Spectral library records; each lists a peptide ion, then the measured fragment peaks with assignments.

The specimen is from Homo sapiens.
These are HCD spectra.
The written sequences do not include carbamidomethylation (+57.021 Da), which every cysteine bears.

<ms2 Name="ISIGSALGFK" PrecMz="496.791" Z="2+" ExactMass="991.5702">
<mz>110.071 114.066 115.087 116.070 120.081 122.027 124.076 125.107 128.107 129.102 130.050 130.086 133.086 136.075 143.118 145.097 147.112 150.112 155.118 156.077 166.086 171.112 173.092 173.113 173.128 173.143 175.118 183.112 201.123 208.108 216.098 226.119 232.111 258.145 287.138 294.180 296.196 301.186 310.176 311.170 329.182 351.202 372.162 385.219 386.203 398.199 402.246 464.286 478.207 515.263 515.325 533.273 535.322 586.365 622.356 661.366 673.399 679.375 735.407 772.464 774.457 792.459 861.484 879.492</mz>
<intensity>3.92 11.60 2.41 10.60 18.25 6.38 3.03 2.65 2.86 16.71 2.64 15.97 2.44 11.67 3.50 8.65 15.70 5.25 2.85 3.01 3.52 3.65 6.96 2.77 83.69 3.53 10.17 6.90 61.13 10.39 3.04 2.66 3.31 2.67 2.75 8.76 7.21 3.48 8.74 2.43 9.70 42.55 3.24 2.77 2.76 6.09 3.23 19.63 3.70 4.35 4.83 6.42 7.64 3.76 16.87 7.75 3.15 100.00 2.42 7.18 2.74 59.42 7.01 76.90</intensity>
<label>"" "" "" "" "immonium F" "" "" "" "" "y1-H2O" "" "y1-NH3" "" "" "internal IG-CO" "" "y1" "" "" "" "" "internal IG" "" "" "a2" "" "" "b2-H2O" "b2" "" "internal GSA" "" "" "internal SIG" "" "y2" "b3-H2O" "" "" "" "internal IGSA" "y3" "" "" "" "" "" "y4" "" "" "" "" "y5" "" "y6" "y7-H2O" "" "y7" "" "" "" "y8" "y9-H2O" "y9"</label>
</ms2>
ID confidence: 99%

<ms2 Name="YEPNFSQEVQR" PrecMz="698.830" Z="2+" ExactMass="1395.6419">
<mz>110.072 114.066 115.086 116.070 120.080 121.100 126.055 129.102 133.043 136.075 138.054 147.112 155.081 156.076 159.076 166.053 167.082 169.134 173.092 173.129 175.119 181.097 184.108 187.070 197.128 201.123 202.085 212.102 215.138 221.084 225.042 237.089 239.094 243.107 254.159 265.117 274.090 293.111 299.060 303.176 307.113 345.213 359.172 369.121 369.186 401.178 402.245 421.730 438.189 531.288 535.751 544.264 552.774 643.259 656.942 659.348 661.271 671.613 746.370 774.357 893.448 1007.492 1018.456 1104.542</mz>
<intensity>41.82 26.32 6.40 6.47 23.40 6.37 6.67 23.63 13.51 100.00 9.67 8.09 6.24 41.09 10.04 46.88 5.94 7.02 11.54 6.00 29.98 6.10 7.26 5.81 9.73 8.61 8.95 71.97 9.90 6.79 12.49 28.03 26.95 9.13 8.12 58.50 7.98 25.05 21.89 7.69 26.15 5.77 10.48 7.87 8.18 6.34 12.07 12.52 6.12 11.46 6.49 10.45 82.67 6.71 10.01 13.04 27.10 11.00 81.05 47.49 65.43 40.99 9.13 99.95</intensity>
<label>"" "" "" "" "immonium F" "" "" "" "" "immonium Y" "" "" "" "" "" "" "" "" "" "" "y1" "" "internal PN-CO" "" "" "" "" "internal PN" "" "" "" "" "" "" "" "a2" "" "b2" "" "y2" "" "" "internal PNF" "" "" "" "y3" "" "" "y4" "" "y9-NH3(2+)" "y9(2+)" "" "" "y5" "" "" "y6" "" "y7" "y8" "" "y9"</label>
</ms2>
ID confidence: 99%

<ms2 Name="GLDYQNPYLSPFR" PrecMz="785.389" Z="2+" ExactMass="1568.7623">
<mz>110.071 120.081 129.102 130.065 130.086 136.076 143.118 147.113 159.092 171.113 173.129 175.119 212.103 223.108 233.129 243.109 251.103 257.129 262.140 269.140 270.124 275.103 279.098 286.140 287.152 288.204 292.129 296.125 297.135 298.118 315.146 374.208 375.224 402.213 406.173 407.157 411.203 419.241 421.208 428.230 489.248 506.272 515.280 619.357 662.352 720.369 721.372 735.892 782.421 862.454 863.454 879.473 976.487 993.517 1011.507 1028.516 1042.563 1104.553 1106.572 1121.575 1141.602 1255.692 1284.645 1400.684</mz>
<intensity>7.68 12.62 14.70 5.08 6.58 30.20 23.75 11.25 11.21 15.82 4.50 15.27 4.00 4.58 4.32 5.02 12.59 13.37 8.53 8.07 11.38 4.06 6.92 32.93 12.41 10.93 10.08 5.00 9.83 4.46 10.28 4.06 5.27 7.99 4.26 4.92 6.74 21.29 7.04 5.58 6.64 34.18 4.04 14.36 4.82 5.36 29.52 5.68 6.36 4.72 4.82 100.00 4.85 47.85 4.26 5.13 8.35 9.88 6.63 21.73 5.09 4.36 6.16 4.94</intensity>
<label>"" "immonium F" "" "" "" "immonium Y" "a2" "" "" "b2" "" "y1" "internal NP" "" "" "internal QN" "internal DY-CO" "" "" "" "" "" "internal DY" "b3" "" "" "internal YQ" "" "" "" "" "internal PYL" "" "y3-NH3" "internal YQN" "internal DYQ" "" "y3" "" "" "y4-NH3" "y4" "" "y5" "" "" "" "" "y6" "y7-NH3" "y7-NH3+i" "y7" "y8-NH3" "y8" "" "" "" "y9-NH3" "" "y9" "" "" "y10" ""</label>
</ms2>
ID confidence: 99%

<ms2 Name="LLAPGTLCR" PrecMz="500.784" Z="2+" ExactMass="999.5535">
<mz>127.086 141.102 143.118 153.066 155.081 158.092 169.097 173.092 173.129 175.119 187.108 187.144 191.084 199.180 215.102 215.139 219.079 227.175 242.665 245.076 252.133 256.128 270.145 284.124 288.203 294.108 298.214 307.115 316.589 322.103 335.146 339.131 343.176 348.122 352.181 359.181 360.179 369.844 384.191 384.523 387.270 387.697 448.233 484.322 491.270 516.315 517.307 540.258 541.260 549.283 559.281 588.289 606.303 631.338 669.298 670.298 703.354 730.406 774.391 784.323 785.328 831.455 884.486 902.491</mz>
<intensity>6.49 55.13 3.67 3.24 14.32 3.86 44.75 3.25 5.90 37.11 6.79 83.64 8.54 88.43 8.04 7.84 15.86 90.62 7.64 3.64 7.60 6.21 10.08 10.40 5.80 7.32 3.74 6.35 3.81 14.16 3.46 3.25 15.00 8.11 90.28 8.78 7.04 12.18 6.22 5.88 8.62 3.37 6.73 14.37 3.31 17.25 5.07 3.67 6.92 8.58 12.38 5.50 41.55 21.20 6.69 13.10 100.00 16.77 55.42 12.18 45.19 51.17 3.28 34.03</intensity>
<label>"internal PG-CO" "internal AP-CO" "" "" "internal PG" "y1-NH3" "internal AP" "" "" "y1" "" "internal TL-CO" "" "a2" "" "internal TL" "" "b2" "" "" "" "internal PGT" "" "" "" "" "b3" "" "" "" "y2" "" "y6-H2O(2+)" "" "y6(2+)" "" "" "" "" "" "" "y7(2+)" "y3" "" "" "" "" "" "" "y4" "" "y5-H2O" "y5" "" "" "" "y6" "" "y7" "" "" "" "" ""</label>
</ms2>
ID confidence: 99%

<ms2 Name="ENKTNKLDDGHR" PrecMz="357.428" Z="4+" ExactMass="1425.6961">
<mz>110.072 127.051 127.059 129.066 129.103 130.051 130.086 145.061 147.114 155.045 156.593 158.093 173.056 175.120 181.061 185.104 187.145 195.088 196.968 197.130 199.073 212.141 215.139 217.082 218.213 230.150 238.152 239.125 239.150 240.134 242.185 242.618 245.077 274.652 284.088 287.007 288.649 302.099 312.178 343.233 369.201 389.203 412.207 420.720 436.259 462.237 471.245 483.269 484.226 516.224 518.783 527.786 567.357 574.301 581.249 583.302 592.311 599.254 694.331 712.337 727.000 742.466 840.436 941.463</mz>
<intensity>16.60 60.89 3.92 5.46 100.00 3.06 2.03 19.65 2.07 2.91 10.75 3.33 38.38 37.94 11.15 19.54 4.47 3.95 2.32 4.35 3.48 8.45 17.50 24.87 2.58 27.56 2.38 2.36 3.06 4.57 2.26 5.66 19.27 2.29 4.62 13.84 2.46 14.69 10.31 5.21 67.87 5.93 2.73 23.79 3.27 10.07 37.87 3.05 39.75 3.02 3.40 24.19 3.40 5.04 3.94 18.40 11.67 64.50 4.61 73.39 3.41 6.12 16.61 6.31</intensity>
<label>"immonium H" "" "" "" "" "" "" "internal DG-CO" "" "" "y2(2+)" "y1-NH3" "internal DG" "y1" "" "y3(2+)" "" "internal GH" "" "" "" "internal KT-H2O" "" "" "" "internal KT" "" "" "" "" "internal KL" "y4(2+)" "" "" "" "" "" "" "y2" "" "y3" "" "y7-NH3(2+)" "y7(2+)" "" "" "" "" "y4" "" "" "" "" "" "y5-H2O" "y10-H2O(2+)" "y10(2+)" "y5" "y6-H2O" "y6" "" "" "y7" ""</label>
</ms2>
ID confidence: 90%